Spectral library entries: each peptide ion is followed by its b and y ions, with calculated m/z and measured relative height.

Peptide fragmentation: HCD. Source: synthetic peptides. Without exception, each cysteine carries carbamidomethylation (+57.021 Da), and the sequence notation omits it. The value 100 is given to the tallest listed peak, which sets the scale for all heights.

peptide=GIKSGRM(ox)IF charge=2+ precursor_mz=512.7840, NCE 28
```text
- 166.086 [7.0] y1
- 171.113 [12.0] b2
- 279.170 [3.0] y2
- 299.208 [2.0] b3
- 373.703 [9.0] b7(2+)
- 386.240 [7.0] b4
- 427.731 [95.0] y7(2+)
- 430.245 [26.0] b8(2+)
- 484.273 [6.0] y8(2+)
- 639.328 [18.0] y5
- 726.360 [100.0] y6
- 746.398 [4.0] b7
- 854.455 [40.0] y7
- 859.482 [3.0] b8
```

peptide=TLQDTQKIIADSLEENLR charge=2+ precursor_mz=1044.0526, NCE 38
```text
- 175.119 [25.0] y1
- 215.139 [17.0] b2
- 288.203 [8.0] y2
- 343.198 [13.0] b3
- 402.246 [19.0] y3
- 458.225 [8.0] b4
- 531.289 [19.0] y4
- 559.272 [8.0] b5
- 660.331 [5.0] y5
- 700.891 [4.0] y12(2+)
- 714.391 [5.0] b13(2+)
- 773.415 [8.0] y6
- 860.447 [90.0] y7
- 928.510 [12.0] b8
- 975.474 [27.0] y8
- 1046.511 [59.0] y9
- 1159.595 [100.0] y10
- 1272.679 [79.0] y11
- 1400.774 [35.0] y12
- 1528.833 [12.0] y13
- 1629.881 [7.0] y14
- 1744.908 [9.0] y15
```

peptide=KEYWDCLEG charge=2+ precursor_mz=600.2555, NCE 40
```text
- 205.082 [18.5] y2
- 258.145 [55.5] b2
- 304.147 [14.8] b4(2+)
- 318.166 [3.7] y3
- 361.661 [7.4] b5(2+)
- 421.208 [85.2] b3
- 607.287 [51.8] b4
- 722.314 [100.0] b5
- 882.345 [59.2] b6
- 995.429 [7.4] b7
```